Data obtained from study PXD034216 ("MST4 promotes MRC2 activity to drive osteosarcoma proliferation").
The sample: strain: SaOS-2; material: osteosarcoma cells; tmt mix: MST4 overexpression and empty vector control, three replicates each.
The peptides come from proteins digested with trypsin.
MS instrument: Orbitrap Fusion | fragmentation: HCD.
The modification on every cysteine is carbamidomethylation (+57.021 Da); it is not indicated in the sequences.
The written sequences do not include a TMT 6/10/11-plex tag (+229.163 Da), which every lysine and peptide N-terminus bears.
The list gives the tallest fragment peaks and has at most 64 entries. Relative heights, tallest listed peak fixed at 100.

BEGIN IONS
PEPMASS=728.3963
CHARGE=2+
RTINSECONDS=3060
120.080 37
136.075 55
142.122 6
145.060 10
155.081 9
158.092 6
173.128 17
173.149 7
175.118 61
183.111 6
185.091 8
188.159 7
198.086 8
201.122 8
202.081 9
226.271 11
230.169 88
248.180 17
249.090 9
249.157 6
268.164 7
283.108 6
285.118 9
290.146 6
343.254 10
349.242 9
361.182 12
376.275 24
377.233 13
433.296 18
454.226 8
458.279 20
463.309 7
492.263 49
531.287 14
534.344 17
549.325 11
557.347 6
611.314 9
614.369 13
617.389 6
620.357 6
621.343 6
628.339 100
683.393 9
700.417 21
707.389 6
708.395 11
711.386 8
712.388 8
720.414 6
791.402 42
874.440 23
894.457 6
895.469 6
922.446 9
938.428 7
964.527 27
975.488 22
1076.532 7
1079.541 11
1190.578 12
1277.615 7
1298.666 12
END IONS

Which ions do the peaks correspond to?
* 120.080 = imm. F
* 230.169 = intact tag
* 349.242 = a1
* 376.275 = y1
* 377.233 = b1
* 463.309 = y2
* 492.263 = b2
* 534.344 = y3
* 894.457 = a6
* 922.446 = b6
* 964.527 = y7

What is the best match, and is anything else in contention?
* FDPFADASK (99%)